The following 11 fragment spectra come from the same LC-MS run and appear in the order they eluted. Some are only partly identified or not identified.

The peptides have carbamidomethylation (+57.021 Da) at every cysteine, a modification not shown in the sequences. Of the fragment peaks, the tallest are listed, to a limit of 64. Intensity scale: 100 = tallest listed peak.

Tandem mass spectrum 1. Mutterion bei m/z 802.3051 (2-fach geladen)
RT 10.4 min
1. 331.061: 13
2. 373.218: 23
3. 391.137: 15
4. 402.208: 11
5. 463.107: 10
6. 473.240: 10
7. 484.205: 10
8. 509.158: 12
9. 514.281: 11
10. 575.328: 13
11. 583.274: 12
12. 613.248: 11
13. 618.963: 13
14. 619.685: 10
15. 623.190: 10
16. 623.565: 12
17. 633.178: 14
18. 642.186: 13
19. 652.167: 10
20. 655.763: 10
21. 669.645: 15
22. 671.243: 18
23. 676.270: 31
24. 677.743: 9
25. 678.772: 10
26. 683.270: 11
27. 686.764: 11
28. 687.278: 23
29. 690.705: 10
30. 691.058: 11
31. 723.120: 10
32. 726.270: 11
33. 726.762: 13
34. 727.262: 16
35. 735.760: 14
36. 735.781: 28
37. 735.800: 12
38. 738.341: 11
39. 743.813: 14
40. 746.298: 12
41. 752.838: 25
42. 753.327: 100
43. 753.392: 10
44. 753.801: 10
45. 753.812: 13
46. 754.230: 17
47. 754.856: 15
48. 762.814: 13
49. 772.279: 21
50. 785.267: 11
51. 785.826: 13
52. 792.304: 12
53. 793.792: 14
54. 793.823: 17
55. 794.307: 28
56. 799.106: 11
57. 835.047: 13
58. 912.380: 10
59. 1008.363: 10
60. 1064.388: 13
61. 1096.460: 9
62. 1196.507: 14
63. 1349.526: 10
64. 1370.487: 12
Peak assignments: 373.22 [y3] | 676.27 [b6] | 753.33 [prec-H3PO4²⁺] | 793.79 [prec-NH3²⁺] | 1064.39 [b9] | 1349.53 [y12-H3PO4]
Hits:
1. RGSEMDNNCS(+79.97)PTR | 0.90
Precursor error: +2.5 ppm

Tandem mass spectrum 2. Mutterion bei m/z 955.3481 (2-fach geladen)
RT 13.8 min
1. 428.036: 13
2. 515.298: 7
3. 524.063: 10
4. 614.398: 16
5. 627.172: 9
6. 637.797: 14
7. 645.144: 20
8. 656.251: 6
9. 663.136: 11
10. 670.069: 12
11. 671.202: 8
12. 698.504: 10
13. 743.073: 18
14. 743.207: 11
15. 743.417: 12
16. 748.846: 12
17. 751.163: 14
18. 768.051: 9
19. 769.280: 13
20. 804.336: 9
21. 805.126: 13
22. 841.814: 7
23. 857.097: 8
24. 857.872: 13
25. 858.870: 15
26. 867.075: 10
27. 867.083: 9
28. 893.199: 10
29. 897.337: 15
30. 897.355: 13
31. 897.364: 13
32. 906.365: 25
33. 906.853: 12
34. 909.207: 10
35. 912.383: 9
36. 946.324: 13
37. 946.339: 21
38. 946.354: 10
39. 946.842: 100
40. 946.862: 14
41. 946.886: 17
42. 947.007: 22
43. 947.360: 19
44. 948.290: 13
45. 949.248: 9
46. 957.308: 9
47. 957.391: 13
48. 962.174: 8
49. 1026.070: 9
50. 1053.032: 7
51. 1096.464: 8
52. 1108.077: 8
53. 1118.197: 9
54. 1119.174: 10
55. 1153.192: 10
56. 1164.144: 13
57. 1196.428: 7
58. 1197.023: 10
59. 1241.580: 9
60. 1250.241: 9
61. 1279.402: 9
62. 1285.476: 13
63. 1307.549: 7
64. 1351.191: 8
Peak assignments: 515.30 [y4] | 627.17 [b5] | 743.42 [y6] | 769.28 [y12²⁺] | 906.37 [prec-H3PO4²⁺] | 909.21 [b7] | 946.34 [prec-H2O²⁺] | 946.84 [prec-NH3²⁺]
Hits:
1. ENESS(+79.97)DS(+79.97)EEEVSRPR | 0.35
2. ENES(+79.97)S(+79.97)DSEEEVSRPR | 0.25
3. ENES(+79.97)SDS(+79.97)EEEVSRPR | 0.15
4. ENESS(+79.97)DSEEEVS(+79.97)RPR | 0.05
Localization is not certain.

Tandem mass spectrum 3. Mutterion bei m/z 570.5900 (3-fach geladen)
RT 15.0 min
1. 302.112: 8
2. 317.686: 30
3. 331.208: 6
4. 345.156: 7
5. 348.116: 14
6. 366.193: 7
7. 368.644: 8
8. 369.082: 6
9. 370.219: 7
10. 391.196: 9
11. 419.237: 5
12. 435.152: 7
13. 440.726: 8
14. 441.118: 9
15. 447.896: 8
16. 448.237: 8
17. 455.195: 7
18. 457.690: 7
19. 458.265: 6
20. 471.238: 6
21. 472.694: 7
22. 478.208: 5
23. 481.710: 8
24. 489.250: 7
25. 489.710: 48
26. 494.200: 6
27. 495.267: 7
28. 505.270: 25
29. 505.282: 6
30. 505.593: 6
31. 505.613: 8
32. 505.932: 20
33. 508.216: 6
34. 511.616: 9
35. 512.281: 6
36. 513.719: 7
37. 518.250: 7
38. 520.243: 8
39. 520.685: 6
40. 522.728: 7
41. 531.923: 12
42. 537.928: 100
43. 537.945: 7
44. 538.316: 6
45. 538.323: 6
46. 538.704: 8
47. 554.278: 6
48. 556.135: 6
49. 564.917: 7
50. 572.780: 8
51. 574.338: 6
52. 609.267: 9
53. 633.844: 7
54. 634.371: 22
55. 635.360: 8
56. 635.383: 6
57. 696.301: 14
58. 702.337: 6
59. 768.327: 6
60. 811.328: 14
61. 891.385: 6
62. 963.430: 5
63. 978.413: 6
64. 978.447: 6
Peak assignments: 317.69 [y6²⁺] | 369.08 [b3] | 447.90 [y11³⁺] | 455.20 [b7²⁺] | 489.71 [b8-H3PO4²⁺] | 537.93 [prec-H3PO4³⁺] | 538.70 [b8²⁺] | 564.92 [prec-NH3³⁺] | 634.37 [y6] | 768.33 [b13²⁺] | 891.39 [b7-H2O] | 978.41 [b8-H3PO4]
Hits:
1. S(+79.97)NSLRRDS(+79.97)PPPPAR | 0.45
2. SNS(+79.97)LRRDS(+79.97)PPPPAR | 0.35
3. S(+79.97)NS(+79.97)LRRDSPPPPAR | 0.05
Localization is not certain.

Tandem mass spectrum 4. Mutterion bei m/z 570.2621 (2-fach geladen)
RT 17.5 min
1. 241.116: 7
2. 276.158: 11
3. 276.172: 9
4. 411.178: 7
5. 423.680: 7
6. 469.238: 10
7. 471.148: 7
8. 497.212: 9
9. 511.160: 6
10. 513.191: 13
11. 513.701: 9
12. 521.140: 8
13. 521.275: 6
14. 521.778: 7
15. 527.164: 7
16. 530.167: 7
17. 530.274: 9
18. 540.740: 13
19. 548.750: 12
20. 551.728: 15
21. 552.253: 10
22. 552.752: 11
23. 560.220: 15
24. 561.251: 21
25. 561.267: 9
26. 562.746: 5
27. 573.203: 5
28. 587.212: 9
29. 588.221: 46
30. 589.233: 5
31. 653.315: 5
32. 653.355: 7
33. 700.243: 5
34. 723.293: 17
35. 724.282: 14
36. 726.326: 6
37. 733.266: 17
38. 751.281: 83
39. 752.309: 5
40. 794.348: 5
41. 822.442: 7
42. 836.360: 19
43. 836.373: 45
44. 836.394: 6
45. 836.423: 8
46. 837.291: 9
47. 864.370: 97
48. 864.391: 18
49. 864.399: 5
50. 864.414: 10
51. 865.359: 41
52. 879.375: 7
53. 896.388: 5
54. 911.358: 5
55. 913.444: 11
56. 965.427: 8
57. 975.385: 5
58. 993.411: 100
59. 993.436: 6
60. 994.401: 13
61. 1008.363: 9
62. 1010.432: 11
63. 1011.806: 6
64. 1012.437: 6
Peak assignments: 276.16 [y2] | 423.68 [b6-H2O²⁺] | 497.21 [b7²⁺] | 521.28 [prec-H3PO4²⁺] | 561.25 [prec-H2O²⁺] | 588.22 [b4] | 653.36 [y5] | 723.29 [a5] | 733.27 [b5-H2O] | 751.28 [b5] | 836.37 [a6] | 864.37 [b6] | 896.39 [y6] | 993.41 [b7]
Hits:
1. SRY(+79.97)TYLEK | 0.99
Precursor error: +3.2 ppm

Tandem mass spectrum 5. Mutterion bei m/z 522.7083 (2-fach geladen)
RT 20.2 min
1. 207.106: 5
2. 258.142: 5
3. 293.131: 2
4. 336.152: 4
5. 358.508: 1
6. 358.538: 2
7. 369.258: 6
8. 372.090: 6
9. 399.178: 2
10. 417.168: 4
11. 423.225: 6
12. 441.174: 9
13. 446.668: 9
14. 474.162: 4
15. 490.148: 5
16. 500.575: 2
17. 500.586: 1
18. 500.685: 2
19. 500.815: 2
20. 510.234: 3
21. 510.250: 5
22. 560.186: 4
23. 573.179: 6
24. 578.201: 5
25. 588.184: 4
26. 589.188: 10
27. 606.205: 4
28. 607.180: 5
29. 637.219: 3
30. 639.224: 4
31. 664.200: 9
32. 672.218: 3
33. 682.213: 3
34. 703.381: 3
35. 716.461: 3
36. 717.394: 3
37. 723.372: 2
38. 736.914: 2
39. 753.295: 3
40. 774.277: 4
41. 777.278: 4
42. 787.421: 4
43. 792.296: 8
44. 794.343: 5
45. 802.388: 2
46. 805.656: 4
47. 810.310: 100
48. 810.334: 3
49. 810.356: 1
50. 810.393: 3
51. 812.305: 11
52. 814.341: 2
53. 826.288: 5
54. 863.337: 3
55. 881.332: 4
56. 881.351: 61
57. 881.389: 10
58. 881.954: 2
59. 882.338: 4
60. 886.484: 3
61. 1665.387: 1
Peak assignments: 258.14 [y2-H2O] | 423.23 [y3] | 441.17 [y7²⁺] | 510.25 [y4] | 607.18 [internal Y(+79.97)SFE] | 753.30 [y5] | 792.30 [y6-H2O] | 810.31 [y6] | 863.34 [y7-H2O] | 881.35 [y7]
Hits:
1. YAGY(+79.97)SFEK | 0.99
Precursor error: +1.8 ppm

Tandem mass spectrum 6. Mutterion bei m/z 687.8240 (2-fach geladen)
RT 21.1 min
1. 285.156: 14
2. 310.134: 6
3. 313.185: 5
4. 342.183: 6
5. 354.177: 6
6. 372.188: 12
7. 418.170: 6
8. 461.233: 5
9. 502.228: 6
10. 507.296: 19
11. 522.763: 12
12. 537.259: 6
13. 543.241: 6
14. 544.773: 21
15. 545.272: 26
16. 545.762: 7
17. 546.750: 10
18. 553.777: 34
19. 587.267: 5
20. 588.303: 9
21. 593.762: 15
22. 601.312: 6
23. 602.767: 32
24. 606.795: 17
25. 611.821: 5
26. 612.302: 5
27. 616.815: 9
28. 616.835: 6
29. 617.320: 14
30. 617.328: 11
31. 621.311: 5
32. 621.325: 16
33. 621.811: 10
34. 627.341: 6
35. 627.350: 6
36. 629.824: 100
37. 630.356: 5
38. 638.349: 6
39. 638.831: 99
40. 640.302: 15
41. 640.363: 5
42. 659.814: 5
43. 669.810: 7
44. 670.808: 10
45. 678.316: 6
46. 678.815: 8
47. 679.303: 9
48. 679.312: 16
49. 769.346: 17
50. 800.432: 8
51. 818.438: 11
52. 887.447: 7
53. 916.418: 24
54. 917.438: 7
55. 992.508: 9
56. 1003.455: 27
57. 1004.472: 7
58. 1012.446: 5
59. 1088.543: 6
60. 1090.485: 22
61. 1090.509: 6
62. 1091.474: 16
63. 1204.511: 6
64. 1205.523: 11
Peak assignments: 285.16 [b3] | 354.18 [b4-H2O] | 372.19 [b4] | 502.23 [y8²⁺] | 553.78 [y10-H3PO4²⁺] | 593.76 [y10-H2O²⁺] | 602.77 [y10²⁺] | 638.83 [prec-H3PO4²⁺] | 640.30 [y5] | 678.82 [prec-H2O²⁺] | 679.30 [prec-NH3²⁺] | 769.35 [y6] | 818.44 [y7-H3PO4] | 916.42 [y7] | 992.51 [y9-H3PO4] | 1003.46 [y8] | 1090.49 [y9] | 1204.51 [y10]
Hits:
1. GLNSSFETS(+79.97)PKK | 0.90
2. GLNSSFET(+79.97)SPKK | 0.10
Localization is not certain.
Precursor error: +7.7 ppm

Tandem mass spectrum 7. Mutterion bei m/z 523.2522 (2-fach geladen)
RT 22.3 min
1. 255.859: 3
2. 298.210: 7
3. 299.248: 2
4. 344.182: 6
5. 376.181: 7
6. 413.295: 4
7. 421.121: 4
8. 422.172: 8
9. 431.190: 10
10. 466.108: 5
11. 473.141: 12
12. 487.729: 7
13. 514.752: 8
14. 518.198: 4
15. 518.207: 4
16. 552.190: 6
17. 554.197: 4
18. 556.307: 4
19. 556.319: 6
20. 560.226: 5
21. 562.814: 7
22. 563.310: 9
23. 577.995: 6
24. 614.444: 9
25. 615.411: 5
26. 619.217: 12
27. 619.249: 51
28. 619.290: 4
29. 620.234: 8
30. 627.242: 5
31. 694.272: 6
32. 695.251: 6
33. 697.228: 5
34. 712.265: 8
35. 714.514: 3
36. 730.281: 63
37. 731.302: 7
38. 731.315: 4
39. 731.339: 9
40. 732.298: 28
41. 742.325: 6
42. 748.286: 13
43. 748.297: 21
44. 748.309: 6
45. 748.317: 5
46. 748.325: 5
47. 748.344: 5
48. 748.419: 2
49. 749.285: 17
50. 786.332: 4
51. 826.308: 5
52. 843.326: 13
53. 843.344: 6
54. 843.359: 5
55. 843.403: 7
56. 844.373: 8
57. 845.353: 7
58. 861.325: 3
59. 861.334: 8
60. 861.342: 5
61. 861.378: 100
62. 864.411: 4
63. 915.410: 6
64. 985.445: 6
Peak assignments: 298.21 [b3] | 344.18 [internal IET] | 431.19 [y6²⁺] | 473.14 [internal TY(+79.97)Q] | 487.73 [y7²⁺] | 518.20 [y3] | 619.25 [y4] | 730.28 [y5-H2O] | 748.29 [y5] | 843.36 [y6-H2O] | 861.38 [y6]
Hits:
1. ALIETY(+79.97)QK | 0.99
Precursor error: +0.5 ppm

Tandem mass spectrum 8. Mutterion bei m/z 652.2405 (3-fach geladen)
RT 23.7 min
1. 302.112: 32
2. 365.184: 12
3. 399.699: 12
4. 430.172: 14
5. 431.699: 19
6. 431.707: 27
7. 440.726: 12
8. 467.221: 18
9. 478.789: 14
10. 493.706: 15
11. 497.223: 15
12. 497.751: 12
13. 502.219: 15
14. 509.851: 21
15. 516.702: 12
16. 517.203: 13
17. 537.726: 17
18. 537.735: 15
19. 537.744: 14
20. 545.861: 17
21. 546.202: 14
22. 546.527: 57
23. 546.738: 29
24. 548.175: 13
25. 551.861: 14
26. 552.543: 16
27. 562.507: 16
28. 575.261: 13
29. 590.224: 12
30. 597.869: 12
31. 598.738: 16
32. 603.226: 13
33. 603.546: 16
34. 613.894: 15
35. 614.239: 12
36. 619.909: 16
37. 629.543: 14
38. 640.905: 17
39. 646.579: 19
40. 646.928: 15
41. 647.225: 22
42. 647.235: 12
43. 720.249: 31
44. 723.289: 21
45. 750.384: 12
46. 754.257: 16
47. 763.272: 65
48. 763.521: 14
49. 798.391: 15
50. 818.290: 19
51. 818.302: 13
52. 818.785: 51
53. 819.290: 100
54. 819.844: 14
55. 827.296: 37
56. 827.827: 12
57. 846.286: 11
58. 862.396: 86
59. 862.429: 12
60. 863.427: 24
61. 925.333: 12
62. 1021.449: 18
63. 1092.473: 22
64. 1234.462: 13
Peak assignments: 302.11 [b2] | 430.17 [b3] | 516.70 [y7²⁺] | 517.20 [b4] | 613.89 [y12³⁺] | 754.26 [y10-H2O²⁺] | 763.27 [y10²⁺] | 818.29 [y11-H2O²⁺] | 818.79 [y11-NH3²⁺] | 827.30 [y11²⁺]
Hits:
1. DWQSYY(+79.97)Y(+79.97)HHPQDR | 0.50
2. DWQSY(+79.97)YY(+79.97)HHPQDR | 0.35
3. DWQSY(+79.97)Y(+79.97)YHHPQDR | 0.05
Localization is not certain.

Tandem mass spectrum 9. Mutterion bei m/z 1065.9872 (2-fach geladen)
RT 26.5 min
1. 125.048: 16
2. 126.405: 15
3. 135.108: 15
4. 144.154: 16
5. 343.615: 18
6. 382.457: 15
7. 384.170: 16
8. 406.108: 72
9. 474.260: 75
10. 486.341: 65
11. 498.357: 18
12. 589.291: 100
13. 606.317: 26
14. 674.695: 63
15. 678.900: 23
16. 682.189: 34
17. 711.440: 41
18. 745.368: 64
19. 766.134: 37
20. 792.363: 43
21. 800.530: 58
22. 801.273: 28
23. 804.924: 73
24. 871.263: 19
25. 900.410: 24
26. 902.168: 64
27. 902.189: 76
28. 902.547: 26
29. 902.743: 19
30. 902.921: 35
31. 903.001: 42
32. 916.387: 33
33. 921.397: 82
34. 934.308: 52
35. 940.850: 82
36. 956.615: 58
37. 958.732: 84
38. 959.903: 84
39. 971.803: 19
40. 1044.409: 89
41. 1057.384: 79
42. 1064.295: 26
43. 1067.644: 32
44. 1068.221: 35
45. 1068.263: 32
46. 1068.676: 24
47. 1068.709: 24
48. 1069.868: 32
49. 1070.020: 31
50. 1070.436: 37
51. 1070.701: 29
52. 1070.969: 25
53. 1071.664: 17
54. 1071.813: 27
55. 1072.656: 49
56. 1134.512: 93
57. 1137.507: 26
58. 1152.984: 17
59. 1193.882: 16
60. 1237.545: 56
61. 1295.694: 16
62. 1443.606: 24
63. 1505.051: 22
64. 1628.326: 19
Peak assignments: 474.26 [b5] | 589.29 [b6] | 745.37 [b8] | 916.39 [y16²⁺] | 959.90 [y17²⁺] | 1134.51 [y9] | 1443.61 [y12]
Hits:
1. IVSSSDVGHDEY(+79.97)STQSLVK | 0.90
Precursor error: +3.8 ppm

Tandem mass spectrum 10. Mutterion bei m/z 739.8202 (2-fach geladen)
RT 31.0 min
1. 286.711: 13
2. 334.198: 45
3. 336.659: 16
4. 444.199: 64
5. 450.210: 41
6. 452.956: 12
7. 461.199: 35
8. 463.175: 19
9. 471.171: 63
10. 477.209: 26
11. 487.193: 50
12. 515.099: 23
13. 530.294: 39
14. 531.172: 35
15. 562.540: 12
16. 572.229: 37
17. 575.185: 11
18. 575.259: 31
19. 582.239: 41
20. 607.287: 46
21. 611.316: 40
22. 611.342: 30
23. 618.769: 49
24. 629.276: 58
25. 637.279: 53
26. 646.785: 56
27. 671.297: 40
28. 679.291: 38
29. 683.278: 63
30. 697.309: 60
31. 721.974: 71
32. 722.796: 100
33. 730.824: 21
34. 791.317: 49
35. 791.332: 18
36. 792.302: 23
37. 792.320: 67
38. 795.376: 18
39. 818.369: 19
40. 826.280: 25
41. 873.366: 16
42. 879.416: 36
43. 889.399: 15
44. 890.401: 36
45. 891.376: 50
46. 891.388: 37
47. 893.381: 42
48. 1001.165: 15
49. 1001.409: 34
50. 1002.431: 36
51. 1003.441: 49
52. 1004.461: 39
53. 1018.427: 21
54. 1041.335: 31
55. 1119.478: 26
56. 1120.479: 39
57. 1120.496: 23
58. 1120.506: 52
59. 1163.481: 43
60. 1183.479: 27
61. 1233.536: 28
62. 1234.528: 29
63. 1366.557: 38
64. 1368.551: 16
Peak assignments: 461.20 [b5] | 572.23 [b6-NH3] | 637.28 [y10-NH3²⁺] | 671.30 [b7-NH3] | 730.82 [prec-H2O²⁺] | 791.32 [y5] | 873.37 [y6-NH3] | 890.40 [y6] | 1001.41 [y7-NH3] | 1018.43 [y7] | 1119.48 [y8] | 1233.54 [y9]
Hits:
1. STGNTQVEY(+79.97)MIR | 0.90
Precursor error: -0.9 ppm

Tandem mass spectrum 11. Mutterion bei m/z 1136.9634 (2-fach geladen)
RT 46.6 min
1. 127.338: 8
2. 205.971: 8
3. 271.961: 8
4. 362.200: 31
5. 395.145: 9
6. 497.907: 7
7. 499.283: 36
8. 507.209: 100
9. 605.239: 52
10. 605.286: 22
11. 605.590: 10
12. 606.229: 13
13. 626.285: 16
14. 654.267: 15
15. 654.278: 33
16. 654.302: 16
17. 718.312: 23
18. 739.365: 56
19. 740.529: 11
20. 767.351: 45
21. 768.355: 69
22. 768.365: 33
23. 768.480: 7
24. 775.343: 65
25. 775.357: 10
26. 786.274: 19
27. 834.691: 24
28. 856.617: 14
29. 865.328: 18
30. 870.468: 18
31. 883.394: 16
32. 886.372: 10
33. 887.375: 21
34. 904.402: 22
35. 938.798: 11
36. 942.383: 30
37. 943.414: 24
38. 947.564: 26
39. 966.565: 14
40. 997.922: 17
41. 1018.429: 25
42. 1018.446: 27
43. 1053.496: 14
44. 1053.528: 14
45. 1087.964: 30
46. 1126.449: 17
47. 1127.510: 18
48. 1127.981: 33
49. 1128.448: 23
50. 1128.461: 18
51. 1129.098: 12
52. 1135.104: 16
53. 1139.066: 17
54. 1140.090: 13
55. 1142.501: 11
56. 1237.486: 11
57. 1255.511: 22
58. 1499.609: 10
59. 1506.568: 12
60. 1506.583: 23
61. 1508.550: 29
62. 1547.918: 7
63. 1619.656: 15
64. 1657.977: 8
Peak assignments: 362.20 [y3] | 507.21 [b4] | 605.24 [y4] | 626.29 [a5] | 654.28 [b5] | 718.31 [y5] | 739.37 [a6] | 767.35 [b6] | 775.34 [y6] | 886.37 [y7-NH3] | 997.92 [y16²⁺] | 1018.43 [y8] | 1087.96 [prec-H3PO4²⁺] | 1126.45 [b9] | 1128.45 [prec-NH3²⁺] | 1237.49 [b10-H2O] | 1255.51 [b10] | 1506.57 [y12] | 1619.66 [y13]
Hits:
1. DYLDFLDDEEDQGIY(+79.97)QSK | 0.99
Precursor error: +1.1 ppm

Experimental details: Taxon: Homo sapiens. The sample: strain: HEK293T; material: cell lysate; extract: TiO2 phosphopeptide enrichment. Digestion: trypsin.